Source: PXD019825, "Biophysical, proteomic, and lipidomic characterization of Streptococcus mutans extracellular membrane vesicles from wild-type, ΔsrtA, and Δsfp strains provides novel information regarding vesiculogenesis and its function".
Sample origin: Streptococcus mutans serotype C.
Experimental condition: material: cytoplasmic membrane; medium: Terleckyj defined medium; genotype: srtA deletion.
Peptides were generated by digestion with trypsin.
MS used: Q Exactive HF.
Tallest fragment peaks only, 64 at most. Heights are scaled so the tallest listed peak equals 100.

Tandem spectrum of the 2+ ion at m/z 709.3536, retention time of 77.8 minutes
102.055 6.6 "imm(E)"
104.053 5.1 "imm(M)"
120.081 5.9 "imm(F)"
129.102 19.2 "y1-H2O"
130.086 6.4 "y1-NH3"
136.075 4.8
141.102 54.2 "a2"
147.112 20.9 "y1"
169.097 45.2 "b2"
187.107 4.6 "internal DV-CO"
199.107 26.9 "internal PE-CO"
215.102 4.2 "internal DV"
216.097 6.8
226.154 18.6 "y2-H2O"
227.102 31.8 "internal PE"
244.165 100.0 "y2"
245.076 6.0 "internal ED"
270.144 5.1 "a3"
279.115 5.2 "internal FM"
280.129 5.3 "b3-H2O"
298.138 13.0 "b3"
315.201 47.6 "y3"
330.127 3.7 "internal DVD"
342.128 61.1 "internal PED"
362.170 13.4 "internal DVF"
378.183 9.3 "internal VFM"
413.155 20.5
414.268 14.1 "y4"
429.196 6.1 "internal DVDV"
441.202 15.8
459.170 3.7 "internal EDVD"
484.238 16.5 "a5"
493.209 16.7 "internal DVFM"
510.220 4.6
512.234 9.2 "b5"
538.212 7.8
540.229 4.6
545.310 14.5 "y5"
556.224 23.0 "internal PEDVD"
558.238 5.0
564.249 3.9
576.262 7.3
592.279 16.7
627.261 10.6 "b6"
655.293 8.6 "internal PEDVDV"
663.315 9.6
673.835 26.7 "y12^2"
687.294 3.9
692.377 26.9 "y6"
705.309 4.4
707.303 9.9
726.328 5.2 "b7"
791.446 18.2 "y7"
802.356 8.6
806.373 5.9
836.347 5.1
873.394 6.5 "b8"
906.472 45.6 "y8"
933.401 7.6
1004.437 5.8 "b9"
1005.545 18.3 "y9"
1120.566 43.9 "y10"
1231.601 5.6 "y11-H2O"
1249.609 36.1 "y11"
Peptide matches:
1) APEDVDVFMVAPK (firm)
PTMs: none
Calculated monoisotopic mass: 1416.6959 Da
Intensity explained: 85%
Bond coverage: 12 of 12
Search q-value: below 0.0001
From protein: Ketol-acid reductoisomerase (NADP(+)) (ilvC, Q8DW43)
Position in protein: 119-131